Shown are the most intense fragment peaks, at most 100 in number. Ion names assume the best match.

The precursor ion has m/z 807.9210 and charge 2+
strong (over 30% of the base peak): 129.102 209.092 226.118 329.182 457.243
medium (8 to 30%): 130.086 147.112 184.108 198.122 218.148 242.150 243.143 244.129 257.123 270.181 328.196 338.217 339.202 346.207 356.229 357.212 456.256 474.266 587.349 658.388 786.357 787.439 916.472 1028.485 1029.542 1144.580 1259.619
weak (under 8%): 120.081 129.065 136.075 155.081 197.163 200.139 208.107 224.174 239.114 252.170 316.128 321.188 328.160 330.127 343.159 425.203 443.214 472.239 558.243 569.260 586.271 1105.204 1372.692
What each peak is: y1-H2O = 129.10, y1-NH3 = 130.09, y1 = 147.11, y2-H2O = 200.14, y2 = 218.15, b2-NH3 = 226.12, internal LQ = 242.15, b2 = 243.14, internal QQ = 257.12, internal QQA = 328.16, y3-H2O = 328.20, y3-NH3 = 329.18, internal EEA = 330.13, b3-H2O = 338.22, b3-NH3 = 339.20, y3 = 346.21, b3 = 356.23, internal KLN[Deamidated] = 357.21, internal LEEA = 443.21, y4-H2O = 456.26, y4-NH3 = 457.24, internal KLN[Deamidated]D = 472.24, y4 = 474.27, b5-NH3 = 569.26, y5 = 587.35, y6 = 658.39, y8 = 916.47, b9 = 1028.49, y9 = 1029.54, y10 = 1144.58, y11 = 1259.62, y12 = 1372.69
Proposed peptide: NKLN[Deamidated]DLEEALQQAK (0.98)
Modifications: deamidation on N4
Elemental formula: C68H115N19O26
Theoretical neutral mass: 1613.8261 Da
Error: +0.9 ppm
Organism: Homo sapiens
Observed mass: 1613.827 Da

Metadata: Taxon: Homo sapiens. Sample conditions: material: skin, inner arm (sun-protected). The protein sample was treated with trypsin for digestion. Acquisition was done on LTQ Orbitrap Velos.